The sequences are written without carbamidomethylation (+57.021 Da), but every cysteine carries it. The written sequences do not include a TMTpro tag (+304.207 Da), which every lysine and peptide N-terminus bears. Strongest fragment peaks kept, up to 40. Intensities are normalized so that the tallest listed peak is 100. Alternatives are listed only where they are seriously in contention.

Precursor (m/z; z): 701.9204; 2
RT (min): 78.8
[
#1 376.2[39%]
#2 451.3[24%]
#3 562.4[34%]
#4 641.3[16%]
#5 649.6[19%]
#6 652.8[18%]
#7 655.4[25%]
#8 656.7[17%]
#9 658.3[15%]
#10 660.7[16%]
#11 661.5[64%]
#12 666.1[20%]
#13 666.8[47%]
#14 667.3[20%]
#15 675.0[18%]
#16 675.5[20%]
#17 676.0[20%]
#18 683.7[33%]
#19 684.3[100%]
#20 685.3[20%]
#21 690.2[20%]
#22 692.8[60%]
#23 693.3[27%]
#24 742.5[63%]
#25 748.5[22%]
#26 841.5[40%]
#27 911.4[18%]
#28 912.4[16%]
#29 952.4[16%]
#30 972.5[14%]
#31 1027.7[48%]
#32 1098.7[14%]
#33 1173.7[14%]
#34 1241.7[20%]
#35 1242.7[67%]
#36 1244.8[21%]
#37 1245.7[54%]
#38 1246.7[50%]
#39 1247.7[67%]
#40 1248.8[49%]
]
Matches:
1) AWVSGFK (confidence 0.99)
Modified residues: only the fixed ones; Calculated mass: 1401.8266 Da; Share of listed intensity explained: 34%; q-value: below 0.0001; Protein: Aminopeptidase N (KY5_1178, A0A291Q3X4); Observed mass: 1401.826 Da
Peak labels:
376.2 → b(1)
451.3 → y(1)
562.4 → b(2)
655.4 → y(3)
661.5 → b(3)
692.8 → precursor-H2O(2+)
742.5 → y(4)
748.5 → b(4)
841.5 → y(5)
952.4 → b(6)
1027.7 → y(6)

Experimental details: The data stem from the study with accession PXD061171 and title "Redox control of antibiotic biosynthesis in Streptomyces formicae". Biological source: Streptomyces formicae. The sample: material: whole-cell biomass; medium: SFM agar; time: 5 days growth. The protein sample was treated with trypsin for digestion. Acquisition details: instrument Orbitrap Eclipse, fragmentation CID. Fragment m/z values are accurate only to about 0.5.